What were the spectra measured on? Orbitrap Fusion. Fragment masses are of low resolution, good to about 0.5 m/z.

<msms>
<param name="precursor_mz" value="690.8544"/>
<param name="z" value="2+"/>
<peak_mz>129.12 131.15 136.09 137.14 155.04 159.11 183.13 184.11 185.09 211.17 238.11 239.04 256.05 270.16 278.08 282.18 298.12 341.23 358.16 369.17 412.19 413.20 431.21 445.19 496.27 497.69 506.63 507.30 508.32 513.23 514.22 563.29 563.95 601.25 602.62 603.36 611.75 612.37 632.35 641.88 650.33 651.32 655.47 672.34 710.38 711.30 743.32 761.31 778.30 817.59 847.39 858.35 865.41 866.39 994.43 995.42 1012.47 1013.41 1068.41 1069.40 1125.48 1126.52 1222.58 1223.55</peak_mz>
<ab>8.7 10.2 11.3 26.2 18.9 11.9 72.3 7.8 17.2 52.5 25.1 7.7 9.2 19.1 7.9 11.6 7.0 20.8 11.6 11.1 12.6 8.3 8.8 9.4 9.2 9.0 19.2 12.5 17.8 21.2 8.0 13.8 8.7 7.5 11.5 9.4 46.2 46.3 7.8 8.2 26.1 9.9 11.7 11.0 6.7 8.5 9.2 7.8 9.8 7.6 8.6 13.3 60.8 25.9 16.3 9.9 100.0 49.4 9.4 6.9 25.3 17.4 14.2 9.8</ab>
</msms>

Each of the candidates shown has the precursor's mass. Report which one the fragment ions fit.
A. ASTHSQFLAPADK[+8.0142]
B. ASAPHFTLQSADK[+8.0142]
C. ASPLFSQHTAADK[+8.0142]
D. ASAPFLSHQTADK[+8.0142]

The answer is ASPLFSQHTAADK[+8.0142], option C.

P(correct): 0.99
Peak assignments: y1 155.04, y2 270.16, y4 412.19, y5 513.23, y6 650.33, y7 778.30, y8 865.41, y9 1012.47, y9(2+) 506.63, y10 1125.48, y10(2+) 563.29, y11 1222.58, y11(2+) 611.75, y12(2+) 655.47, b2 159.11, b3 256.05, b4 369.17, b6 603.36, y1-18 137.14, y5-17 496.27, y6-18 632.35, y7-17 761.31, y8-18 847.39, y9-18 994.43, b3-18 238.11, a2 131.15, y3 or a4 341.23, y5 iso1 514.22, y6 iso1 651.32, y8 iso1 866.39, y9 iso1 1013.41, y10 iso1 1126.52, y11 iso1 1223.55